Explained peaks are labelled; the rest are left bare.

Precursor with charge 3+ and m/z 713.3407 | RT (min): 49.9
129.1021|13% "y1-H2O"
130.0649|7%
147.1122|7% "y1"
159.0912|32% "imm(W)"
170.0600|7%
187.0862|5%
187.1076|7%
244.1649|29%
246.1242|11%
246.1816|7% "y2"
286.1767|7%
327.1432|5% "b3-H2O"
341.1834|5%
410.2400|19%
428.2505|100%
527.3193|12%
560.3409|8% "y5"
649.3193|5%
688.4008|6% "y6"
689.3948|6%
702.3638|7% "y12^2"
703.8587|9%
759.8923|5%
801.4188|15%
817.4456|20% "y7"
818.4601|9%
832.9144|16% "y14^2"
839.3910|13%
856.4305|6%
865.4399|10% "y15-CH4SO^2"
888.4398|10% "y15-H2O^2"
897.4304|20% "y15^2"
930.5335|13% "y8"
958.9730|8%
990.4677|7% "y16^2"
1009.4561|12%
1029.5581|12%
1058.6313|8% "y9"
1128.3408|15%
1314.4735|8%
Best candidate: ASWEM[+15.9949]NSEEKLEQSNIVK
Chance of being right: 0.99
Alternatives: none
Modifications: oxidation on M5 | Molecular formula: C90H144N24O34S | Precursor mass error: +0.2 ppm | Share of listed intensity explained: 36% | Bonds covered: 11 of 17 | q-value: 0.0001 | Protein: Peptidyl-prolyl cis-trans isomerase FKBP4 (Fkbp4, Q9QVC8) | Residues: 257-274 | Stretches of unproven order: A1-S2, M5-N6, S7-E9, S14-I16

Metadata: The sample originates from Rattus norvegicus. Digestion enzyme: trypsin. Instrument = Orbitrap Exploris 480; fragmentation = HCD.